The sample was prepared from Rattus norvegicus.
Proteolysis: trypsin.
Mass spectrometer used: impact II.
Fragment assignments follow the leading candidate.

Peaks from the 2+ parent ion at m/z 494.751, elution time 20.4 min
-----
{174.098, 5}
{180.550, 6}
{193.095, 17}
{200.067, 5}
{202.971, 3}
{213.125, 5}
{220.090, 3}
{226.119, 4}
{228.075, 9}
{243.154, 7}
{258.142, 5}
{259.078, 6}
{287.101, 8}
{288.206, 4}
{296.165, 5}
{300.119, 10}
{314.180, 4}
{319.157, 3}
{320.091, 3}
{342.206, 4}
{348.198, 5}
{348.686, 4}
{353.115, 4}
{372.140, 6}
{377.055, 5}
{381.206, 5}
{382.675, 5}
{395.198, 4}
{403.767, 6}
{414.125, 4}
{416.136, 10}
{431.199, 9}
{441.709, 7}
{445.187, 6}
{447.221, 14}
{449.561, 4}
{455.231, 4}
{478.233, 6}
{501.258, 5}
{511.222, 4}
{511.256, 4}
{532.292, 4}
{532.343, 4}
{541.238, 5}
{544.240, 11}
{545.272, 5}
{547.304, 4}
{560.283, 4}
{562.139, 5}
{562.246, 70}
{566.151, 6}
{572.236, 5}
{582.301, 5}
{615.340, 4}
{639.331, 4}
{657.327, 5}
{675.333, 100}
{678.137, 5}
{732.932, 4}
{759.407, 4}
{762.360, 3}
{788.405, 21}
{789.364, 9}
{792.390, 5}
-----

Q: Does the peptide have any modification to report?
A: None to report.

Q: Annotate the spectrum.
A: 447.22 (y4), 562.25 (y5), 675.33 (y6), 788.41 (y7), 258.14 (y2-H2O), 544.24 (y5-H2O), 657.33 (y6-H2O), 296.17 (b3-H2O), 287.10 (internal-DNG)

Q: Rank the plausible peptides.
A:
1) EALIDNGEK (0.95)